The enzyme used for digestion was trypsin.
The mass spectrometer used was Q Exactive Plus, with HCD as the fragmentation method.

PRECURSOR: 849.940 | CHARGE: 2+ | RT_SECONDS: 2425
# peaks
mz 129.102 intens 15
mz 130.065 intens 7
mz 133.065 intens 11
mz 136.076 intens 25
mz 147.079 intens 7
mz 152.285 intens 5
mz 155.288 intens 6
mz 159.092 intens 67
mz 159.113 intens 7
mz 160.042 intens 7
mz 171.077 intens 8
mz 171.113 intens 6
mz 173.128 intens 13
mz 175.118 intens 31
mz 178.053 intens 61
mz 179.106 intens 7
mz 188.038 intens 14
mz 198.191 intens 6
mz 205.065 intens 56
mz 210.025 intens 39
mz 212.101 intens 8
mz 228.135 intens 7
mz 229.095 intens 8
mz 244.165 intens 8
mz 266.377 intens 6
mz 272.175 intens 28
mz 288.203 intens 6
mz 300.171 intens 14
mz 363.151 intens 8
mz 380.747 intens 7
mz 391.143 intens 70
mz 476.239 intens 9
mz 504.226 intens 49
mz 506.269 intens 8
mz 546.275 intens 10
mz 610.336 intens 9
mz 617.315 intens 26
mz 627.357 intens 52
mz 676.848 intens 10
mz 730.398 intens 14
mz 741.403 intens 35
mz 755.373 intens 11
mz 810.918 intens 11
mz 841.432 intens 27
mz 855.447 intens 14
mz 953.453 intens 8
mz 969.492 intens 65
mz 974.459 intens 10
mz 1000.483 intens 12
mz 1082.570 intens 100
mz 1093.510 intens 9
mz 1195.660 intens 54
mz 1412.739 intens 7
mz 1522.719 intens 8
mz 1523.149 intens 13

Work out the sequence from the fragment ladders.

The precursor at m/z 849.940 with charge 2+ has a neutral mass of 1697.865 Da.

y series read C-terminus first; origin at water plus a proton (19.018):
y1 175.118: +156.100 = R
y2 288.203: +113.085 = L/I
y? 627.357: +339.154 = an unassigned stretch
y? 741.403: +114.046 = N
y? 855.447: +114.044 = N
y? 969.492: +114.045 = N
y? 1082.570: +113.078 = L/I
y? 1195.660: +113.090 = L/I
Difference between MH+ and the last y ion: 503.21 = an unassigned stretch

b ions: N-terminus first, starting mass one proton (1.007):
b2 205.065: +204.058 = a mass that would fit G + M(+15.99)
b3 391.143: +186.078 = W
b4 504.226: +113.083 = L/I
b5 617.315: +113.089 = L/I
b6 730.398: +113.083 = L/I

So far the sequence reads (204.058 Da)WLLLNNN(339.154 Da)LR, with masses in place of the unread parts. L is written for L/I.

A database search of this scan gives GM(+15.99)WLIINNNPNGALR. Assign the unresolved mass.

The gap of 204.058 is GM(+15.99), calculated 204.057.
The gap of 339.154 is PNGA, calculated 339.154.
Calculated mass 1697.867 Da; observed 1697.865 Da.

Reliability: high
Peaks accounted for:
mz,ion
159.092,W immonium
175.118,y1
205.065,b2
228.135,internal IN
229.095,internal NN
272.175,internal WL-28
288.203,y2
300.171,internal WL
363.151,a3
391.143,b3
504.226,b4
610.336,y6-17
617.315,b5
627.357,y6
730.398,b6
741.403,y7
841.432,p-17(2+)
855.447,y8
969.492,y9
1082.570,y10
1195.660,y11